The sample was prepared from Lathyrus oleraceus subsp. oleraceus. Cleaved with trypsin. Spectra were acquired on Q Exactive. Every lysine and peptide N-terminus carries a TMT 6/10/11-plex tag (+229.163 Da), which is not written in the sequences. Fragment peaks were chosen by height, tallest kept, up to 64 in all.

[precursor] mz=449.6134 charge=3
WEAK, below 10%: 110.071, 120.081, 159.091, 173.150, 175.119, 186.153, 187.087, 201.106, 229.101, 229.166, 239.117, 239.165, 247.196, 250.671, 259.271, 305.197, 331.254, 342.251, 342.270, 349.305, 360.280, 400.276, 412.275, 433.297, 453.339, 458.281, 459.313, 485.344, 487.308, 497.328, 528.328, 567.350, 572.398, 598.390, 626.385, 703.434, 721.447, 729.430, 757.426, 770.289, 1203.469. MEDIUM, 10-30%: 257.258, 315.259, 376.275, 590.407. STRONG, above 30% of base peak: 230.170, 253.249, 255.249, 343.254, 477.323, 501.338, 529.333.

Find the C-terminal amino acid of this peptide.
Lysine (K).

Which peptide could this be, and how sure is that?
LWPMLTK, 0.99

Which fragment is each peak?
529.333 = b2 | 343.254 = b1 | 477.323 = y2 | 501.338 = a2 | 230.170 = tag ion | 376.275 = y1 | 315.259 = a1 | 590.407 = y3 | 757.426 = b4 | 598.390 = a3 | 159.091 = imm W | 729.430 = a4 | 572.398 = y3-H2O | 626.385 = b3 | 721.447 = y4 | 459.313 = y2-H2O | 703.434 = y4-H2O | 201.106 = internal PM-CO | 229.101 = internal PM | 239.165 = y2++

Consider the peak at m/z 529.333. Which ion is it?
m/z 529.333 is identified as b2, representing the first 2 residues (LW), charge 1+.

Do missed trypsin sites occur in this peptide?
Zero.